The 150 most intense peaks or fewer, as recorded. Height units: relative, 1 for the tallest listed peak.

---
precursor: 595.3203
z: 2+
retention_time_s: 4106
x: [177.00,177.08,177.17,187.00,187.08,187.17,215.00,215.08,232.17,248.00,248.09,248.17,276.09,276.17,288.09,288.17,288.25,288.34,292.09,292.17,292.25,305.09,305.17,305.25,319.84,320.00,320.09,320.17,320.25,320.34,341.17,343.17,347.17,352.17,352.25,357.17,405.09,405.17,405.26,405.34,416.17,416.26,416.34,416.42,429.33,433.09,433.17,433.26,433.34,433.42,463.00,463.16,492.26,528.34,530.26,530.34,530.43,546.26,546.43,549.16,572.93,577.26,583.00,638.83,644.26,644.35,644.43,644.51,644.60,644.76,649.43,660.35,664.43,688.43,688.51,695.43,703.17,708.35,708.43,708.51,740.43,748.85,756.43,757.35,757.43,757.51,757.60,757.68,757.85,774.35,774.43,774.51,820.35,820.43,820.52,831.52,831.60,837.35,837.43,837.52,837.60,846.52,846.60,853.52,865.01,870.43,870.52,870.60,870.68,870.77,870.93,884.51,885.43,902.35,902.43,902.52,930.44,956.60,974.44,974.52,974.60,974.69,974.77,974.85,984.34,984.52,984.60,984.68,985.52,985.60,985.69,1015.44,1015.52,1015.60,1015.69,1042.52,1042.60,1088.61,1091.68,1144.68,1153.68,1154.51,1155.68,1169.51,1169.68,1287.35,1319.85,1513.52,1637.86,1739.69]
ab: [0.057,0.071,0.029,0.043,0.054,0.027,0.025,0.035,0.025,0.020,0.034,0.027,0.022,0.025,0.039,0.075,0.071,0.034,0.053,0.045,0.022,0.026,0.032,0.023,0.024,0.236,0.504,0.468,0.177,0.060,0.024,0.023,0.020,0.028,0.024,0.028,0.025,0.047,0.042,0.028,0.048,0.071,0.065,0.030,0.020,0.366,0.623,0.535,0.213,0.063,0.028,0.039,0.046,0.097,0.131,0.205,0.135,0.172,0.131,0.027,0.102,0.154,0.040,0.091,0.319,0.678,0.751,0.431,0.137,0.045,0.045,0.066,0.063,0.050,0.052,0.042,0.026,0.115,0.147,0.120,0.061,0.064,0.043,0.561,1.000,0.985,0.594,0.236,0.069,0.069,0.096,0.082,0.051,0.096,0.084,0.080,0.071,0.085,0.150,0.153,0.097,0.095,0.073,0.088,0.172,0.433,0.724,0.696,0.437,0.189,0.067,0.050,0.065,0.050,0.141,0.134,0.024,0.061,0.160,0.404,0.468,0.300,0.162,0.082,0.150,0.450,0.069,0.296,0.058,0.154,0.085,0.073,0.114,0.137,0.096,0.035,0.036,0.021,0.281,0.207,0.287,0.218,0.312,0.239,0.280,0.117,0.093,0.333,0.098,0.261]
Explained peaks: 757.43 y6, 644.43 y5, 870.52 y7, 433.17 b3, 320.09 b2, 530.34 y4, 546.26 b4, 902.43 b7, 1015.60 b8, 528.34 b4-H2O, 774.43 b6, 853.52 y7-NH3, 288.17 y2, 177.08 a1, 416.26 y3, 660.35 b5, 885.43 b7-NH3, 740.43 y6-NH3, 292.09 a2, 884.51 b7-H2O, 405.17 a3, 756.43 b6-H2O
Top hit: (cam)-FDIINNQLR
Match confidence: 0.80
Measured neutral mass: 1188.626 Da

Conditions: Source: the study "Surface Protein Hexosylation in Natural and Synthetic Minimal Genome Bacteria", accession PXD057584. The study covers Mycoplasmoides genitalium G37 and Mycoplasma mycoides subsp. capri str. GM12. Experimental condition: strain: JCVI-Syn3A; material: membrane-enriched cell fraction; genotype: synthetic minimal genome; medium: SP4 medium with 3 mg/mL maltose; time: stationary phase; extract: trypsin/Lys-C digest, C18 cleanup. The enzyme used for digestion was trypsin. Instrument used: LTQ Orbitrap Velos Pro. Fragment tolerance: 0.5 m/z.